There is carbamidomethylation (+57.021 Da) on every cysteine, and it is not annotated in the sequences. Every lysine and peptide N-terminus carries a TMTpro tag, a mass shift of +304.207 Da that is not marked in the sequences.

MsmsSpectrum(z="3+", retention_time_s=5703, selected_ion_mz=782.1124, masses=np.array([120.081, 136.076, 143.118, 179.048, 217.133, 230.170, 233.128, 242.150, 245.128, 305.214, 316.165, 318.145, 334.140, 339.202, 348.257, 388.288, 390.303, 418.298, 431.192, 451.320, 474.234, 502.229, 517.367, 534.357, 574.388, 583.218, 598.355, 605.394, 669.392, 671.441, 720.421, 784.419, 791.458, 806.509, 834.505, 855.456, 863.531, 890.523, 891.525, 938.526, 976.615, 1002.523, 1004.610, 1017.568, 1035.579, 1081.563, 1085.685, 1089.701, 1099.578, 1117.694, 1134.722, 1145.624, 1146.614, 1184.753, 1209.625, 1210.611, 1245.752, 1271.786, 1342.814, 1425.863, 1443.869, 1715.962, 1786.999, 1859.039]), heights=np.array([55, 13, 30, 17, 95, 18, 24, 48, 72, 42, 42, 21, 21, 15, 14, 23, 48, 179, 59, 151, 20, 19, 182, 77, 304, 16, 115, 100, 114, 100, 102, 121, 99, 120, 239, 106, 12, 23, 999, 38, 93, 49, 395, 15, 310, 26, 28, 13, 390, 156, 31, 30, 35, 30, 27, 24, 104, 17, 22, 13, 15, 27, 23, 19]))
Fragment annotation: 120.081 (F immonium), 136.076 (Y immonium), 217.133 (internal PF-CO), 242.150 (internal LQ), 245.128 (internal PF), 305.214 (cleaved tag), 316.165 (internal PFA), 318.145 (internal GPY), 334.140 (internal FAD), 339.202 (internal LQP), 390.303 (a1), 418.298 (b1), 431.192 (internal PFAD), 451.320 (y1), 502.229 (internal PFADA), 517.367 (b2), 534.357 (y2-CH4SO), 574.388 (b3), 598.355 (y2), 605.394 (y3-CH4SO), 669.392 (y3), 671.441 (b4), 720.421 (y4-CH4SO), 784.419 (y4), 791.458 (y5-CH4SO), 806.509 (a5), 834.505 (b5), 855.456 (y5), 863.531 (a6), 891.525 (b6), 938.526 (y6-CH4SO), 976.615 (a7), 1002.523 (y6), 1004.610 (b7), 1035.579 (y7-CH4SO), 1081.563 (y7-H2O), 1089.701 (a8), 1099.578 (y7), 1117.694 (b8), 1209.625 (y8-H2O), 1210.611 (y8-NH3), 1245.752 (b9), 1342.814 (b10)
Proposed peptide: IVGPYGILQPFADAM(+15.99)K - 0.99
PTMs: oxidation on M15
Calculated mass: 2343.3158 Da
Precursor mass error: -0.2 ppm
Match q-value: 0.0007
Observed mass: 2343.315 Da

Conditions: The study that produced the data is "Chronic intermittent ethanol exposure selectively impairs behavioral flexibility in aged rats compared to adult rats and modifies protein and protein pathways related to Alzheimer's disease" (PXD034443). Sample: Rattus norvegicus. The sample: material: hippocampus; time: aged (70 weeks old at start); tmt mix: ethanol gavage and water gavage rats; fraction: 20. Digest: trypsin. Data were collected on Q Exactive HF.